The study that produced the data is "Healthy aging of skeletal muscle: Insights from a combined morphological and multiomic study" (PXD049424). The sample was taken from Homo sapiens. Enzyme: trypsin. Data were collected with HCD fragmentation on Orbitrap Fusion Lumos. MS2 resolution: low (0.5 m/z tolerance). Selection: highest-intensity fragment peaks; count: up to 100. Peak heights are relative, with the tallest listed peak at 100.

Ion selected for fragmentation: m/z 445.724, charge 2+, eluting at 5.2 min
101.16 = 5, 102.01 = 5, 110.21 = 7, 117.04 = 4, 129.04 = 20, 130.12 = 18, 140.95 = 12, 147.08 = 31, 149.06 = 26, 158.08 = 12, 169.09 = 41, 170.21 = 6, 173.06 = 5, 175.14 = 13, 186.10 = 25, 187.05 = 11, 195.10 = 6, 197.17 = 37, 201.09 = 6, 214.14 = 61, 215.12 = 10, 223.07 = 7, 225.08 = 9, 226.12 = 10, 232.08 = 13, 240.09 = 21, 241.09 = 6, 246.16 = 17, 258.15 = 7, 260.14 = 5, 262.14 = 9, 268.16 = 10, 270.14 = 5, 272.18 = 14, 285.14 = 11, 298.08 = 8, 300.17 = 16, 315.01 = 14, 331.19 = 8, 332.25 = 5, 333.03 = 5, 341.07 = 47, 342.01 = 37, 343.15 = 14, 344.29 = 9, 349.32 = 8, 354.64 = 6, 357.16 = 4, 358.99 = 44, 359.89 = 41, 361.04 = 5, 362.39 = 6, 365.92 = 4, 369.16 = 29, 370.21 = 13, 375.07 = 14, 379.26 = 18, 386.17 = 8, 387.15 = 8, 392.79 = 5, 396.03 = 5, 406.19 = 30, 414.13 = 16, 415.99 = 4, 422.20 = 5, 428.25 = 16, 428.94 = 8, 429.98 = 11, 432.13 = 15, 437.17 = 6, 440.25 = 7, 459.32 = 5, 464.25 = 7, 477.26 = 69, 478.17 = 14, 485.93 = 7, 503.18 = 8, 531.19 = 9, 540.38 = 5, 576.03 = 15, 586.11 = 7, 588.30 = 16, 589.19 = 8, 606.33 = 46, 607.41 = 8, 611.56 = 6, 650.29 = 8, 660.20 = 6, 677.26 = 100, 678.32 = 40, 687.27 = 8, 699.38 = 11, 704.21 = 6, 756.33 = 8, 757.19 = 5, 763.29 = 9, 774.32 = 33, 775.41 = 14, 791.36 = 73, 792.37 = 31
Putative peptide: VNAEAC(+57.02)VK, 99%
PTMs: carbamidomethylation on C6
Explained intensity: 42%
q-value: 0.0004
Measured neutral mass: 889.433 Da
Interpreted peaks: 147.08 (y1); 246.16 (y2); 406.19 (y3); 477.26 (y4); 606.33 (y5); 677.26 (y6); 791.36 (y7); 214.14 (b2); 285.14 (b3); 414.13 (b4); 129.04 (y1-18); 588.30 (y5-18); 197.17 (b2-17); 268.16 (b3-17); 186.10 (a2); 386.17 (a4); 478.17 (y4 13C); 607.41 (y5 13C); 678.32 (y6 13C); 792.37 (y7 13C)